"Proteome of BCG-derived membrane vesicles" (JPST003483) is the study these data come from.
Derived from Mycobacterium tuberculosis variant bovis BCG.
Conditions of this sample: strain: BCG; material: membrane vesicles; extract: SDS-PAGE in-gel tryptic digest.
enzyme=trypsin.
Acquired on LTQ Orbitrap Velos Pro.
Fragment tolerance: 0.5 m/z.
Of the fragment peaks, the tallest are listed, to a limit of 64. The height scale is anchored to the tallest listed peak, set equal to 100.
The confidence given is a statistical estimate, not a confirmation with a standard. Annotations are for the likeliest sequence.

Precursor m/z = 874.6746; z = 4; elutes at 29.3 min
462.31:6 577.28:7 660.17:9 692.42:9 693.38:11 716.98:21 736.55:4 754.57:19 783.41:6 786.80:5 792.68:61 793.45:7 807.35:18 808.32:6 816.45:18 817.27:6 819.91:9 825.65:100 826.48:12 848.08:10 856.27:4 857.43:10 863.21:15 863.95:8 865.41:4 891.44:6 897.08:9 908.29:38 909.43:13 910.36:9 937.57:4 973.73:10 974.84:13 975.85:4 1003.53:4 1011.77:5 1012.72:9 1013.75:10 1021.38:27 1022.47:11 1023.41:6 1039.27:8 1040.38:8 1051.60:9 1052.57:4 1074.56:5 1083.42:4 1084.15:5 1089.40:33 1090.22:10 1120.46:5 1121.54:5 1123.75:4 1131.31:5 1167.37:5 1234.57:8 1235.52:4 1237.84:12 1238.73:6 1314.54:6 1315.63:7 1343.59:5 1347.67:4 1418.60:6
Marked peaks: 462.31 (y4); 577.28 (y5 +D); 692.42 (y6 +D); 807.35 (y7 +D); 908.29 (y8 +T); 1021.38 (y9 +I); 1120.46 (y10 +V); 1234.57 (y11 +N); 1347.67 (y12 +L); 1418.60 (y13 +A); 1012.72 (y19^2); 974.84 (y27^3); 1051.60 (y29^3 +DD); 1089.40 (y30^3 +L); 1343.59 (b12); 736.55 (b13^2 +K); 660.17 (b18^3); 1039.27 (b19^2 +V); 693.38 (b19^3); 1074.56 (b20^2 +A); 716.98 (b20^3); 1131.31 (b21^2 +L); 754.57 (b21^3); 792.68 (b22^3 +N); 1237.84 (b23^2 +V); 825.65 (b23^3); 897.08 (b25^3 +IT); 973.73 (b27^3 +DD); 1315.63 (a12); 863.21 (b24^3 or y16-NH3^2); 808.32 (y7 13C); 909.43 (y8 13C); 1022.47 (y9 13C); 1121.54 (y10 13C); 1235.52 (y11 13C)
Assignment: TKLDDIELDDNAKPANSHVALNVITDDDGTER at M+1
Certainty: uncertain, 40%
Also possible: TKLDDIELDDNAKPANSHVALN(+0.98)VITDDDGTER (outside chance, 20%); TKLDDIELDDNAKPAN(+0.98)SHVALNVITDDDGTER (outside chance, 20%); another sequence or form (outside chance, 20%)